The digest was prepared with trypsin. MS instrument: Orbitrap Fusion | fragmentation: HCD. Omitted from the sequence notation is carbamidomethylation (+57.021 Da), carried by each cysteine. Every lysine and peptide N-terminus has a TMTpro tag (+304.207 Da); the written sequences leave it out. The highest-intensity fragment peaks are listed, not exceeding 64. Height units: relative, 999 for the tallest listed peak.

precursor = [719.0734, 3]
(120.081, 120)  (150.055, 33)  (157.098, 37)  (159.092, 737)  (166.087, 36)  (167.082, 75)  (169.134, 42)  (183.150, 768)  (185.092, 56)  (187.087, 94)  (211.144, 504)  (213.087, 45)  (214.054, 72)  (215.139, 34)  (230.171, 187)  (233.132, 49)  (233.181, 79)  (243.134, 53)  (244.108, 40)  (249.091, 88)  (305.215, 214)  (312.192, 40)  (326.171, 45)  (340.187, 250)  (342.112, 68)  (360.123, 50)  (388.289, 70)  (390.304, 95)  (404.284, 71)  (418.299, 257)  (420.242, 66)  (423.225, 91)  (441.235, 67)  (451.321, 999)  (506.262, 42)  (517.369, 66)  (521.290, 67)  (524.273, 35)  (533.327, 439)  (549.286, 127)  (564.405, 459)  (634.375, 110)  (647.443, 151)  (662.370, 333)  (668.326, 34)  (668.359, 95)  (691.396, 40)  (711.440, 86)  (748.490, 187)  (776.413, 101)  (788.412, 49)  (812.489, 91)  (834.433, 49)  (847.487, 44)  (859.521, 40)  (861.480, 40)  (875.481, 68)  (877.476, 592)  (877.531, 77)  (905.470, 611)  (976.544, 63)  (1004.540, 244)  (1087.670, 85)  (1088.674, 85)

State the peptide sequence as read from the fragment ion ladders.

A neutral mass of 2154.198 Da follows from the precursor at m/z 719.0734 with charge 3+.

y series, read from the C-terminus, beginning at water plus a proton (19.018):
y1 451.321: +432.303 = K(+304.21)
y2 564.405: +113.084 = L/I
y3 711.440: +147.035 = M(+15.99)
y4 812.489: +101.049 = T
Interval from the last y ion to the full peptide (MH+): 1342.72 = an unassigned stretch

Series: b; read from: N-terminus; start: a proton (1.007):
b1 418.299: +417.292 = L/I with the terminal +304.21
b2 533.327: +115.028 = D
b3 662.370: +129.043 = E
b5 905.470: +243.100 = maybe D + Q, or E + N, or G + W; order not shown
b6 1004.540: +99.070 = V

From b 1004.540, y 812.489 and the neutral mass: 339.18 = an unassigned stretch

Putting the steps together: LDE(243.100 Da)V(339.18 Da)TM(+15.99)LK. This is not a full sequence. L = Leu or Ile.

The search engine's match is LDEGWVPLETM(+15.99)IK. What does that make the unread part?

The gap of 243.100 is GW, calculated 243.101.
The gap of 339.18 is PLE, calculated 339.179.
Whole peptide: calculated 2154.189 Da, measured 2154.198.

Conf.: 99%
Fragment assignments:
159.092,immonium W
183.150,internal PL-CO
211.144,internal PL
215.139,internal LE-CO
243.134,internal LE
244.108,internal GW
249.091,internal TM(+15.99)
305.215,cleaved tag
340.187,internal PLE
390.304,a1
418.299,b1
441.235,internal PLET
451.321,y1
533.327,b2
564.405,y2
634.375,a3
647.443,y3-CH4SO
662.370,b3
711.440,y3
748.490,y4-CH4SO
812.489,y4
877.476,a5
877.531,y5-CH4SO
905.470,b5
976.544,a6
1004.540,b6
1087.670,y7-CH4SO
1088.674,y7-CH4SO isotope